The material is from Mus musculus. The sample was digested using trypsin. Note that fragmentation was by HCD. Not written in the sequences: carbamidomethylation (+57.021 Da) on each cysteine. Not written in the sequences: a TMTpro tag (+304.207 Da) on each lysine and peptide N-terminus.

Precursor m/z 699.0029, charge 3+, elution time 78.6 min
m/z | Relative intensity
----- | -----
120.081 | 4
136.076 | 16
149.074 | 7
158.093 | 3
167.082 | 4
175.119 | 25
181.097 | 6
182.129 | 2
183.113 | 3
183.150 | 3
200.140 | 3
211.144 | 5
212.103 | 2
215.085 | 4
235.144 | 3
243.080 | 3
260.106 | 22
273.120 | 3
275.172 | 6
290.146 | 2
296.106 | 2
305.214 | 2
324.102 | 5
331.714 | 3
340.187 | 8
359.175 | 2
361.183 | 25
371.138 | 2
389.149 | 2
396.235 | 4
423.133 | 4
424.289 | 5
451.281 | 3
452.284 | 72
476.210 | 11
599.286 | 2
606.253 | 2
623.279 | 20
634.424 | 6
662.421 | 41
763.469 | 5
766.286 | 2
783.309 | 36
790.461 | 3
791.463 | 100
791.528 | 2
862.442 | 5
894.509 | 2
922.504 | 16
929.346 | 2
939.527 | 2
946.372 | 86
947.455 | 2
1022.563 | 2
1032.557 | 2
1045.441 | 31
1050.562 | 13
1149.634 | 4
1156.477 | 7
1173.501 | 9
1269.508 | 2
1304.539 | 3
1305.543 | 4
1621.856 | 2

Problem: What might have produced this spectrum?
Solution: FPLEMQVYCFDADR, probability 0.99

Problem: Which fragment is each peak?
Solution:
  120.081 imm F
  136.076 imm Y
  158.093 y1-NH3
  175.119 y1
  181.097 y3++
  183.150 internal PL-CO
  211.144 internal PL
  260.106 internal MQ
  273.120 y2-NH3
  290.146 y2
  296.106 internal YC-CO
  305.214 whole tag
  324.102 internal YC
  340.187 internal PLE
  359.175 internal MQV
  361.183 y3
  371.138 internal EMQ-H2O
  389.149 internal EMQ
  423.133 internal CFD
  424.289 a1
  452.284 b1
  476.210 y4
  599.286 internal PLEMQ
  606.253 y5-NH3
  623.279 y5
  634.424 a3
  662.421 b3
  763.469 a4
  766.286 y6-NH3
  783.309 y6
  791.463 b4
  894.509 a5
  922.504 b5
  929.346 y7-NH3
  946.372 y7
  1022.563 a6
  1032.557 b6-H2O
  1045.441 y8
  1050.562 b6
  1149.634 b7
  1156.477 y9-NH3
  1173.501 y9
  1304.539 y10
  1305.543 y10 isotope

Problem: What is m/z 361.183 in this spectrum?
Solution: The peak at m/z 361.183 is y3: the last 3 residues (ADR), charge 1+.

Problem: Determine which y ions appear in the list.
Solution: y1, y2, y3, y4, y5, y6, y7, y8, y9 and y10.